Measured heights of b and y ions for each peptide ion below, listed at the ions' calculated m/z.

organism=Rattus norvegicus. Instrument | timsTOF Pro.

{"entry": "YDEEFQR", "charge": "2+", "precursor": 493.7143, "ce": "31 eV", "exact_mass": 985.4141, "data": [[279.098,169,"b2"],[303.178,272,"y2"],[408.140,148,"b3"],[450.246,283,"y3"],[579.289,369,"y4"],[708.331,869,"y5"],[823.358,1000,"y6"]]}

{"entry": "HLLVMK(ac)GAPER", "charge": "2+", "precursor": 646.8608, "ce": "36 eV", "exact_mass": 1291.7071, "data": [[251.150,410,"b2"],[364.234,795,"b3"],[401.214,422,"y3"],[463.303,298,"b4"],[472.251,466,"y4"],[529.273,360,"y5"],[594.343,453,"b5"],[699.378,391,"y6"],[764.449,559,"b6"],[830.419,441,"y7"],[892.507,416,"b8"],[929.487,472,"y8"],[1042.571,1000,"y9"],[1155.655,379,"y10"]]}

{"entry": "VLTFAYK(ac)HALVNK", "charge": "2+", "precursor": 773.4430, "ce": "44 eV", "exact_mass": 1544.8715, "data": [[213.160,240,"b2"],[261.156,444,"y2"],[314.207,316,"b3"],[360.224,386,"y3"],[461.276,240,"b4"],[473.308,313,"y4"],[532.313,256,"b5"],[544.345,1000,"y5"],[681.404,323,"y6"],[695.376,220,"b6"],[851.510,230,"y7"],[865.482,201,"b7"],[1002.541,102,"b8"],[1014.573,137,"y8"],[1073.578,227,"b9"],[1085.610,422,"y9"],[1186.662,131,"b10"],[1232.679,208,"y10"],[1285.730,195,"b11"],[1333.726,201,"y11"],[1399.773,326,"b12"],[1446.810,29,"y12"]]}

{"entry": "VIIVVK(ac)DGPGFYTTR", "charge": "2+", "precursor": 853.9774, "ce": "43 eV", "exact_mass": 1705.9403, "data": [[213.160,260,"b2"],[326.244,610,"b3"],[377.214,293,"y3"],[425.312,533,"b4"],[524.381,451,"b5"],[540.278,406,"y4"],[687.346,118,"y5"],[694.486,146,"b6"],[809.513,102,"b7"],[841.420,183,"y7"],[866.535,321,"b8"],[898.442,1000,"y8"],[1013.469,699,"y9"],[1167.677,219,"b11"],[1183.574,561,"y10"],[1282.643,427,"y11"],[1330.741,232,"b12"],[1381.711,285,"y12"],[1494.795,321,"y13"]]}

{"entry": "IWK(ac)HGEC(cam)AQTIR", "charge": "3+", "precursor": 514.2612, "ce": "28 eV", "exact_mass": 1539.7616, "data": [[288.203,208,"y2"],[300.171,218,"b2"],[389.251,242,"y3"],[397.203,369,"b6^2"],[470.276,101,"b3"],[477.219,168,"b7^2"],[517.309,373,"y4"],[536.254,855,"y9^2"],[576.766,185,"b9^2"],[588.346,248,"y5"],[607.335,228,"b4"],[621.306,1000,"y10^2"],[664.357,302,"b5"],[683.832,285,"b11^2"],[714.346,618,"y11^2"],[748.377,238,"y6"],[793.399,248,"b6"],[877.420,174,"y7"],[934.441,312,"y8"],[1024.467,211,"b8"],[1071.500,218,"y9"],[1241.606,215,"y10"]]}